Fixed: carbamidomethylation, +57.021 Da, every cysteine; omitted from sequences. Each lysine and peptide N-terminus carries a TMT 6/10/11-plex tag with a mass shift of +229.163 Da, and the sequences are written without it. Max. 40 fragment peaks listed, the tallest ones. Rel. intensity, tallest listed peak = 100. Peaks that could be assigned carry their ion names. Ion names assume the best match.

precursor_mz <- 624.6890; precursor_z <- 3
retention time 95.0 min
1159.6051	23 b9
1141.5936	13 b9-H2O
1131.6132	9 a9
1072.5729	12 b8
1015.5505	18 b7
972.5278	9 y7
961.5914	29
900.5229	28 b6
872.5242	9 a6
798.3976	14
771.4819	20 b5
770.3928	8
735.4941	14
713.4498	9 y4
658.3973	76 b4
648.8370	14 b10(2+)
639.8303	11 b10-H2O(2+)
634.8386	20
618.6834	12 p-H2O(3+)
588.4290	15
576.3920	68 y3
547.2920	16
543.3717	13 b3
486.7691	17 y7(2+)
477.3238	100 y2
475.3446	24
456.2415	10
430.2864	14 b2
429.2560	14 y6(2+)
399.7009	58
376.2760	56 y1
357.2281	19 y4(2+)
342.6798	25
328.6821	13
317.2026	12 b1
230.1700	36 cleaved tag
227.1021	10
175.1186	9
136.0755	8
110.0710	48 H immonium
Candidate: SLLDLEN[+0.9840]GSHVTK [0.99]
Modified residues: deamidation on N7; Chemical formula: C76[13C]8H140N18[15N]2O27; Calculated mass: 1871.0406 Da; Explained intensity: 71%; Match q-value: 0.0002; Protein: Periplakin (PPL, A0ABI7WEE3); Protein's organism: Felis catus

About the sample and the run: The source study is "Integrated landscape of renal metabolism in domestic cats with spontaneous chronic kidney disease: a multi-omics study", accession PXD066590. Biological source: Felis catus. Experimental condition: material: kidney medulla. Enzyme used for proteolysis: trypsin. The experiment used Orbitrap Fusion Lumos as its mass spectrometer.